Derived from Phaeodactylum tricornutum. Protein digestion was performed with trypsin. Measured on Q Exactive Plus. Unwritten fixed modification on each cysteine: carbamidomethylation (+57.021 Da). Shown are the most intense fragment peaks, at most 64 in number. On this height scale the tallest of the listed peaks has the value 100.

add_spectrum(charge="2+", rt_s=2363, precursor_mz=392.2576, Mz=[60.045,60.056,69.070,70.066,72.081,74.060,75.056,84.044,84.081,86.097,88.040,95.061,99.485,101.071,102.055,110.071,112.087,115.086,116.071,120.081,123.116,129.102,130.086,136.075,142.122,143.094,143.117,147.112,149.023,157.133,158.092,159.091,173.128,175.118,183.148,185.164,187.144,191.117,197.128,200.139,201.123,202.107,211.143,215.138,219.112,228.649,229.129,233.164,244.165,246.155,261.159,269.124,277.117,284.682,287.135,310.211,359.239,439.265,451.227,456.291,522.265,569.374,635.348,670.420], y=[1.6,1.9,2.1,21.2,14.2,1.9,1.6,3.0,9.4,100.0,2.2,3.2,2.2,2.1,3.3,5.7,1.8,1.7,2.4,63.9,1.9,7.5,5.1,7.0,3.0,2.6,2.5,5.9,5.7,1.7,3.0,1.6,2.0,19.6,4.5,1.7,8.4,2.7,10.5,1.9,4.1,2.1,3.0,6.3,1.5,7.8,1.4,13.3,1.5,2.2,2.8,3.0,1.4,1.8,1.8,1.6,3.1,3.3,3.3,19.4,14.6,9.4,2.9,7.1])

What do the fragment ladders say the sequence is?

Precursor (2+) at m/z 392.2576: neutral mass 782.501 Da.

y series, C-terminal residue first, counted from water plus a proton (19.018):
y1 175.118: +156.100 = R
y2 246.155: +71.037 = A
y3 359.239: +113.084 = L/I
y4 456.291: +97.052 = P
y5 569.374: +113.083 = L/I
y6 670.420: +101.046 = T
MH+ exceeds the last y ion by 113.09, corresponding to L/I

Calculated mass 782.501 Da; matched peptide ITLPIAR. These steps cannot tell L from I.

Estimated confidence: almost certain
Assignments: 175.118 [y1], 246.155 [y2], 359.239 [y3], 456.291 [y4], 228.649 [y4++], 569.374 [y5], 670.420 [y6], 215.138 [b2], 158.092 [y1-NH3], 229.129 [y2-NH3], 439.265 [y4-NH3], 197.128 [b2-H2O], 310.211 [b3-H2O], 187.144 [a2], 183.148 [internal-LP-CO], 211.143 [internal-LP], 70.066 [Imm-P], 74.060 [Imm-T], 86.097 [Imm-L/I], 112.087 [Imm-R-NH3]